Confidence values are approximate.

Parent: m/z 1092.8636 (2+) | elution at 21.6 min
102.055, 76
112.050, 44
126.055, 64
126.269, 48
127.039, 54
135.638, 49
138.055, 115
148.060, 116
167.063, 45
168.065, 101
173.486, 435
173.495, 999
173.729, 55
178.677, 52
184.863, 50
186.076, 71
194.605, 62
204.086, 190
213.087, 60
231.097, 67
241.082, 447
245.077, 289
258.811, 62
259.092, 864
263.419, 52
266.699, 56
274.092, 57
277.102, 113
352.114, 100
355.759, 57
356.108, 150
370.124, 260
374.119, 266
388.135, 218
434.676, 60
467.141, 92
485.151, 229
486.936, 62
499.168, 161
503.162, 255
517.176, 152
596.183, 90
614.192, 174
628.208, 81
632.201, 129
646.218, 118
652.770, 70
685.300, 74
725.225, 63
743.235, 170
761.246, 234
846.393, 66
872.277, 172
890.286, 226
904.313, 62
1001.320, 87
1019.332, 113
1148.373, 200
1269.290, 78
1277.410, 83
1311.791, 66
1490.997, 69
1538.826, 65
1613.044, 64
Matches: {"DEEEEEEEEEEEEEEDE": 0.90, "DEEEEEEEEEEEEEDEE": 0.10}
Explained intensity: 39%
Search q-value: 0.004
From protein: High mobility group protein B3 (HMGB3, O15347)
Position in protein: 184-200
Species: Homo sapiens
Precursor neutral mass: 2183.713 Da
Peak identities under the best match: 102.055 imm(E), 148.060 y1, 245.077 b2, 356.108 b3-H2O, 370.124 internal EEE-H2O, 374.119 b3, 388.135 internal EEE, 485.151 b4-H2O, 503.162 b4, 517.176 internal EEEE, 614.192 b5-H2O, 632.201 b5, 743.235 b6-H2O, 761.246 b6, 872.277 b7-H2O, 890.286 b7, 1001.320 b8-H2O, 1019.332 b8, 1148.373 b9, 1277.410 b10

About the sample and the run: Proteolytic enzyme: trypsin. MS/MS on Orbitrap Fusion, fragmentation by HCD.